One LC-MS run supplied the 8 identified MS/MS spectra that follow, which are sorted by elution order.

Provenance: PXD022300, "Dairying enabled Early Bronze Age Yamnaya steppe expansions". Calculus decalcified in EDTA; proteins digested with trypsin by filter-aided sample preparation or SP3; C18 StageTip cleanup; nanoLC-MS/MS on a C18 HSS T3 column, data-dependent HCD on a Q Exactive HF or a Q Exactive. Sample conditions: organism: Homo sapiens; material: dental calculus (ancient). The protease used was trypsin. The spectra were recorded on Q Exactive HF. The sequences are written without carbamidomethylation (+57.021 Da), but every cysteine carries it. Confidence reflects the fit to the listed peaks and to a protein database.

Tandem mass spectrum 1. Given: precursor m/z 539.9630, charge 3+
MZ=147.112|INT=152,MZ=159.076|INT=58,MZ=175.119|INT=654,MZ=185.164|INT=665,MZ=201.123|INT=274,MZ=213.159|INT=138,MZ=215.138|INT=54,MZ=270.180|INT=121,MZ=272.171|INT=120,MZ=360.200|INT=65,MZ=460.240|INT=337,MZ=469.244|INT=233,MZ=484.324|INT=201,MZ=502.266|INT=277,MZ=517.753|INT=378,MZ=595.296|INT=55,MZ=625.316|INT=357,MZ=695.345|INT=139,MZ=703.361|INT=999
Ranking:
1) IVGVSKDAEGRPAYR	99%
Formula: C70H116N22O22
Neutral mass: 1616.867 Da
Ions assigned:
175.119  y1 +R
360.200  y6 2+
460.240  y8 2+ +AE
517.753  y9 2+ +D
625.316  y11 2+ +SK
703.361  y13 2+ +GV
469.244  y13 3+
502.266  y14 3+ +V
213.159  b2 +IV
270.180  b3 +G
185.164  a2

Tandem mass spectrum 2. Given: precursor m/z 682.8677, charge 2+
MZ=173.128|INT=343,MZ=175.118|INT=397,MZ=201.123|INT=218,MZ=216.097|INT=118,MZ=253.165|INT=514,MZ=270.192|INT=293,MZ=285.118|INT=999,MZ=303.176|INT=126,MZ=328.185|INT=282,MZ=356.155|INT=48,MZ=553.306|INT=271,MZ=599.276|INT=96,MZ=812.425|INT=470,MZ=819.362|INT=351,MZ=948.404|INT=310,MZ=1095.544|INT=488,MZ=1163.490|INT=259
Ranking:
1) IRPGEPPSVEAGR	90%
Formula: C58H97N19O19
Neutral mass: 1363.721 Da
Ions assigned:
175.118  y1 +R
303.176  y3 +AG
812.425  y8
1095.544  y11 +PGE
270.192  b2 +IR
553.306  b5 +PGE
253.165  b2-NH3

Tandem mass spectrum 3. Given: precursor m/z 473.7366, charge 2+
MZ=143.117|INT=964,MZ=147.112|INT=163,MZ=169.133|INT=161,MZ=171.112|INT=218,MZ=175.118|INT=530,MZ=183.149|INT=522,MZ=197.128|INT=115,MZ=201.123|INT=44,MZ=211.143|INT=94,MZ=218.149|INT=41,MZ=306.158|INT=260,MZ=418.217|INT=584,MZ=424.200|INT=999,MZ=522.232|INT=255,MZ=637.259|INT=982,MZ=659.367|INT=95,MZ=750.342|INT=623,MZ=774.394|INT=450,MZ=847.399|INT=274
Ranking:
1) VPIDSEMR	99%
Formula: C39H67N11O14S
Neutral mass: 945.459 Da
Ions assigned:
175.118  y1 +R
306.158  y2 +M
522.232  y4 +SE
637.259  y5 +D
750.342  y6 +I
847.399  y7 +P
424.200  y7 2+
197.128  b2 +VP
169.133  a2
183.149  PI-CO internal
211.143  PI internal

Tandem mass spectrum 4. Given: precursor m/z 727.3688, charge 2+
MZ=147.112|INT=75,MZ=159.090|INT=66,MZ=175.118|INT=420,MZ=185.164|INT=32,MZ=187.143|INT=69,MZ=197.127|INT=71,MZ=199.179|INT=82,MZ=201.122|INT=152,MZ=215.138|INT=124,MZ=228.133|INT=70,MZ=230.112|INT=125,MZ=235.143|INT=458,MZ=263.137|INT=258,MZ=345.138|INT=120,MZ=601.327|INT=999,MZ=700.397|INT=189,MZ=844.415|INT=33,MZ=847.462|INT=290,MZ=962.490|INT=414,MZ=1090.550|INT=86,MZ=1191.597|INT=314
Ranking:
1) YVTQDFVPVTER	99%
Formula: C66H100N16O21
Neutral mass: 1452.723 Da
Ions assigned:
175.118  y1 +R
601.327  y5
700.397  y6 +V
847.462  y7 +F
962.490  y8 +D
1090.550  y9 +Q
1191.597  y10 +T
263.137  b2 +YV
235.143  a2
197.127  VP internal
201.122  VT internal
230.112  TQ internal
345.138  TQD internal

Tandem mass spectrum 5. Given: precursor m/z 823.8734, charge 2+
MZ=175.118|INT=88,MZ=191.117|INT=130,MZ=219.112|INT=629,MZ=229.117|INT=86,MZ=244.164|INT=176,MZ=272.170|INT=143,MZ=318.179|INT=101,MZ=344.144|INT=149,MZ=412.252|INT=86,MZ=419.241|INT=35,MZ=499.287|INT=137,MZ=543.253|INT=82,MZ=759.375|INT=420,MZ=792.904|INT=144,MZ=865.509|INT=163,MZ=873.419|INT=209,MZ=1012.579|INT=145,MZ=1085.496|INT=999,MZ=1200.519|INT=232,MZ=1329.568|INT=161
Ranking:
1) FAVEDPDNPENFPR	99%
Formula: C73H103N19O25
Neutral mass: 1645.732 Da
Ions assigned:
175.118  y1 +R
272.170  y2 +P
419.241  y3 +F
759.375  y6 +PEN
873.419  y7 +N
1085.496  y9 +PD
543.253  y9 2+
1200.519  y10 +D
1329.568  y11 +E
219.112  b2 +FA
318.179  b3 +V
191.117  a2
229.117  VE internal
344.144  VED internal

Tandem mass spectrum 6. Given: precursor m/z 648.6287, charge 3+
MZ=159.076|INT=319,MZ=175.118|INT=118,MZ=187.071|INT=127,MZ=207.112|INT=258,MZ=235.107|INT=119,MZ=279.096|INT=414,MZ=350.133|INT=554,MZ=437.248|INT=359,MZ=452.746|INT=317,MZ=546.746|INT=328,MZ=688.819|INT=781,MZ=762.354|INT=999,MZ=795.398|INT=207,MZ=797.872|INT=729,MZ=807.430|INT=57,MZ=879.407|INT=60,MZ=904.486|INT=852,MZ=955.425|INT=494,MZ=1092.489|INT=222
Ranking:
1) DAYAFGGGLHCATADVYR	99%
Formula: C85H122N24O27S
Neutral mass: 1942.864 Da
Ions assigned:
175.118  y1 +R
437.248  y3 +VY
795.398  y7
955.425  y8 +C
1092.489  y9 +H
546.746  y9 2+
688.819  y13 2+
762.354  y14 2+ +F
797.872  y15 2+ +A
879.407  y16 2+ +Y
187.071  b2 +DA
350.133  b3 +Y
159.076  a2
207.112  AY-CO internal
235.107  AY internal

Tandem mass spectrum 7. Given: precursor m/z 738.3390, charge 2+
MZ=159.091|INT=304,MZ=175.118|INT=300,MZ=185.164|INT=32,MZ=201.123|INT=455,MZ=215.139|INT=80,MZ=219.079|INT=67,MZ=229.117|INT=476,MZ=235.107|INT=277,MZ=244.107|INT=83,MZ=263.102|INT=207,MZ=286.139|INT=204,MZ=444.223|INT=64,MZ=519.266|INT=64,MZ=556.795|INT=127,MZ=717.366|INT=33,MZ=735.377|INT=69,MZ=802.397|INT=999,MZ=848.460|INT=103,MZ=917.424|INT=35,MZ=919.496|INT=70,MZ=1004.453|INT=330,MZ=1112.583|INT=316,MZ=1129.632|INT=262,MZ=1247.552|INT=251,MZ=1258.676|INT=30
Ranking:
1) VEGWSDPWGTWR	99%
Formula: C69H90N18O19
Neutral mass: 1474.663 Da
Ions assigned:
175.118  y1 +R
519.266  y4 +GTW
802.397  y6 +PW
917.424  y7 +D
1004.453  y8 +S
1247.552  y10 +GW
229.117  b2 +VE
286.139  b3 +G
201.123  a2
244.107  GW internal
159.091  imm(W)

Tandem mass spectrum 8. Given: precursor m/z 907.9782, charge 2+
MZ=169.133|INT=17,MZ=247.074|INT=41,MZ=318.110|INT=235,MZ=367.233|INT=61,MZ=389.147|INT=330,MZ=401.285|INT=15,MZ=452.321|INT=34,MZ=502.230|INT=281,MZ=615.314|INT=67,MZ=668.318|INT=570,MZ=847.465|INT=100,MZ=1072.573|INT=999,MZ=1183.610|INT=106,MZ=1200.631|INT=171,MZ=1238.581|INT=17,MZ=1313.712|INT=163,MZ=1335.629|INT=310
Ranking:
1) DMAALLQPQPAYDIIR	99%
Formula: C81H131N21O24S
Neutral mass: 1813.942 Da
Ions assigned:
401.285  y3 +IIR
847.465  y7
1072.573  y9 +PQ
1200.631  y10 +Q
1313.712  y11 +L
247.074  b2 +DM
318.110  b3 +A
389.147  b4 +A
502.230  b5 +L
615.314  b6 +L
1183.610  y10-NH3